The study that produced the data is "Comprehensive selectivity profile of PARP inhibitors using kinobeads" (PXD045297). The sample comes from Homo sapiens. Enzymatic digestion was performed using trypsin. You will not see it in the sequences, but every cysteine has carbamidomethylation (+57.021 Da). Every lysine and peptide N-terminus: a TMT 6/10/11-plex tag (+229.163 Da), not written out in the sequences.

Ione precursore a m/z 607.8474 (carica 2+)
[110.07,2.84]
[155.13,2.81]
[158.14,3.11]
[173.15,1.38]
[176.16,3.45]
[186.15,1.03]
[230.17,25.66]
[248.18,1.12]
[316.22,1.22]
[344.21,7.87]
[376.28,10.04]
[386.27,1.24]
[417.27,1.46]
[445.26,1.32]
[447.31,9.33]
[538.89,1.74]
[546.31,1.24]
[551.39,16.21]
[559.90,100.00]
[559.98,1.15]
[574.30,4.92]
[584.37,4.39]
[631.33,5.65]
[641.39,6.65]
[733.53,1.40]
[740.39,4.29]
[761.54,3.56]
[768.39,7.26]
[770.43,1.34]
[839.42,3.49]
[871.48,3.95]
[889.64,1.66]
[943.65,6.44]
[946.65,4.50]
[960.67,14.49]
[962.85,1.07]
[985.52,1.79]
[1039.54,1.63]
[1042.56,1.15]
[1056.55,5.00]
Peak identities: 110.07 [immonium H], 230.17 [tag ion], 316.22 [a1], 344.21 [b1], 376.28 [y1], 417.27 [a2], 445.26 [b2], 447.31 [y2], 546.31 [a3], 574.30 [b3], 584.37 [y3], 631.33 [b4], 641.39 [y4], 740.39 [a5], 768.39 [b5], 770.43 [y5], 839.42 [b6], 871.48 [y6]
Proposed peptides:
1) NTEGHAK, confident
Modified residues: only the fixed ones | Precursor mass error: -1.5 ppm | Intensity explained: 37% | Bond coverage: 6 of 6 | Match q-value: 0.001 | Neutral mass: 1213.680 Da | Specificity: one end was not made by the enzyme